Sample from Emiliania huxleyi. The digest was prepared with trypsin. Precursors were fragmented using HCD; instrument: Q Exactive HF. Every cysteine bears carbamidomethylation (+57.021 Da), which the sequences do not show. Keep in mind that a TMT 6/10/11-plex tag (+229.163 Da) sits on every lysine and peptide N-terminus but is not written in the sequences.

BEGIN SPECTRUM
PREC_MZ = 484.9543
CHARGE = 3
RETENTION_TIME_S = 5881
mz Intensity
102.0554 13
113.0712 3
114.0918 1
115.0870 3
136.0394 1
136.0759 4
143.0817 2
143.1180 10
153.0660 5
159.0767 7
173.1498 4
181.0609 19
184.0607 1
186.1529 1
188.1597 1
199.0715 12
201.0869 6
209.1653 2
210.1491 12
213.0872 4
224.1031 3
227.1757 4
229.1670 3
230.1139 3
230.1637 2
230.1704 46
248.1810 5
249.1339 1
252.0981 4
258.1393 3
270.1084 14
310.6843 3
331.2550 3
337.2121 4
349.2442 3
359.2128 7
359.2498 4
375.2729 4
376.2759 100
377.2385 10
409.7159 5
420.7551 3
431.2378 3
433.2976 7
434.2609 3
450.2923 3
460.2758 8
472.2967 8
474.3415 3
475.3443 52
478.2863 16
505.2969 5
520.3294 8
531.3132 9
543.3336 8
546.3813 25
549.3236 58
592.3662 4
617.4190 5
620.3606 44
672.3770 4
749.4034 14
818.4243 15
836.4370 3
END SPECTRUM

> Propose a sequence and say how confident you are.
FTAAESAAVK (prob. 99%)

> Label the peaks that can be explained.
imm. E 102.0554
internal AA-CO 115.0870
internal AA 143.0817
internal SA 159.0767
internal AE 201.0869
internal SAA 230.1139
cleaved tag 230.1704
a1 349.2442
y1-NH3 359.2498
y1 376.2759
b1 377.2385
a2 450.2923
b2-H2O 460.2758
y2 475.3443
b2 478.2863
b3-H2O 531.3132
y3 546.3813
b3 549.3236
a4 592.3662
y4 617.4190
b4 620.3606
b5 749.4034
b6-H2O 818.4243
b6 836.4370

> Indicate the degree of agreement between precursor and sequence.
Referenced to the computed m/z of 484.9536, the error is +1.4 ppm.

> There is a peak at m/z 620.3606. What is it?
m/z 620.3606 is b4: the first 4 residues (FTAA), charge 1+.

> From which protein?
Photosystem II 12 kDa extrinsic protein (EHUX00137_LOCUS38359, A0A6V2VZD9), residues 124 to 133; it is shared, with other genes numbering 2.